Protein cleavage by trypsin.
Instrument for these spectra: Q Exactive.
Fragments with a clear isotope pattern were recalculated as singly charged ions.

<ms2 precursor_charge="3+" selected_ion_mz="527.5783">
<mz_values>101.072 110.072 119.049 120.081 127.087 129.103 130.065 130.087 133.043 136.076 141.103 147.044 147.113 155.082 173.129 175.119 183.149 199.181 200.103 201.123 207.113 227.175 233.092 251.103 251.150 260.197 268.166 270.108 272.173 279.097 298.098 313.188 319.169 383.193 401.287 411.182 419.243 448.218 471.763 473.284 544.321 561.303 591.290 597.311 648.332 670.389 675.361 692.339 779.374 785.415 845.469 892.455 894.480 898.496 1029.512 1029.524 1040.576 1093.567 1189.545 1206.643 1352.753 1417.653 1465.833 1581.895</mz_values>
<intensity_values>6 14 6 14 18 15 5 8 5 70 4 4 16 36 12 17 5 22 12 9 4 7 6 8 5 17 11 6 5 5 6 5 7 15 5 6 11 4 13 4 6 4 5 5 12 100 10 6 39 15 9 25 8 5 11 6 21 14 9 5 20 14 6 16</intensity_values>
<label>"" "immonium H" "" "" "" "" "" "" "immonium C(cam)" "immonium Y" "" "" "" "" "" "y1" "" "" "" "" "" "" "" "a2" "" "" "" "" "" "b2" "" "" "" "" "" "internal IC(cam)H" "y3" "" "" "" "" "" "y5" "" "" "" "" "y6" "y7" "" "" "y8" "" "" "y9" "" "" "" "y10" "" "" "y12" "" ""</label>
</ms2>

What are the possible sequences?
YDIC(cam)HLSTGDMLR
Estimated confidence: 99%

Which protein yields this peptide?
Adenylate kinase, putative (Tb10.70.5150, Q38BZ2), residues 24 to 36.

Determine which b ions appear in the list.
b2.